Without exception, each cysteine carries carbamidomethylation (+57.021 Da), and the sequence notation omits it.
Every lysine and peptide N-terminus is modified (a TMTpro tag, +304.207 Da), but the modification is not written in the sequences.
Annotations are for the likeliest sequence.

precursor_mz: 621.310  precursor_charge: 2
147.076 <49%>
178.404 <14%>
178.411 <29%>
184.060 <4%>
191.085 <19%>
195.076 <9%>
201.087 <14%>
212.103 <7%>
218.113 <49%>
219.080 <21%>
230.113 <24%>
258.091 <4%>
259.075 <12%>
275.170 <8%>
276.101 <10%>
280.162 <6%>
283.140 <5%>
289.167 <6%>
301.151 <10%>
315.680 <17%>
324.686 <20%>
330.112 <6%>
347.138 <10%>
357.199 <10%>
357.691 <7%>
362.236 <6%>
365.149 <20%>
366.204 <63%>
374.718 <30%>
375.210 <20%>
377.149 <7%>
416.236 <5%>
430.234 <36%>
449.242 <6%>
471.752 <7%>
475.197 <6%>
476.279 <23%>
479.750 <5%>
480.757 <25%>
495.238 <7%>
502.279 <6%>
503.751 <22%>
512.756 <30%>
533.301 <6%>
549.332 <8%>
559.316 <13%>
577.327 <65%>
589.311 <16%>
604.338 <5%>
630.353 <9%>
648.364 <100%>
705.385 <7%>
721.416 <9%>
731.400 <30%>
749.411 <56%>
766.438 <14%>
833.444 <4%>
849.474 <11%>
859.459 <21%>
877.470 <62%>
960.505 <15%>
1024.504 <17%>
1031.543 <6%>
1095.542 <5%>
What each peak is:
y1: 147.076
y2: 218.113
y3: 365.149
b1: 362.236
b2: 476.279
b3: 577.327
b4: 648.364
b5: 749.411
b6: 877.470
b7: 1024.504
b8: 1095.542
y2-NH3: 201.087
y3-CH4SO: 301.151
y3-H2O: 347.138
y4-H2O: 475.197
b3-H2O: 559.316
b4-H2O: 630.353
b5-H2O: 731.400
b6-H2O: 859.459
b7-CH4SO: 960.505
b8-CH4SO: 1031.543
a3: 549.332
a5: 721.416
a6: 849.474
precursor-CH4SO++: 589.311
int. M[+15.9949]A-CO: 191.085
int. TQ-H2O: 212.103
int. M[+15.9949]A: 219.080
int. TQ: 230.113
int. QM[+15.9949]: 276.101
int. TQM[+15.9949]: 377.149
Proposed peptide: GNTATQM[+15.9949]AQ [99%]
Modified residues: oxidation on M7
Molecular formula: C43[13C]7H85N13[15N]2O19S
Calculated monoisotopic mass: 1240.6042 Da
Cleavages seen: 8 of 8
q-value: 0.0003
Source protein: Serpin B9 (SERPINB9, P50453)
Species: Homo sapiens
Peptide ends: one end was not made by the enzyme
Residues the ladder does not order: none

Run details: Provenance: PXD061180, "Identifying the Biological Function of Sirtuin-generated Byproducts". Species of origin: Homo sapiens. Sample details: strain: HCT116; material: cell lysate; extract: soluble fraction after 48-58 °C heat gradient; multiplexed treatments: water control, O-acetyl-ADP-ribose, ADP-ribose, nicotinamide, NAD, AMP (1 mM each). For digestion, trypsin was used. Which instrument and fragmentation? Orbitrap Fusion Lumos and HCD.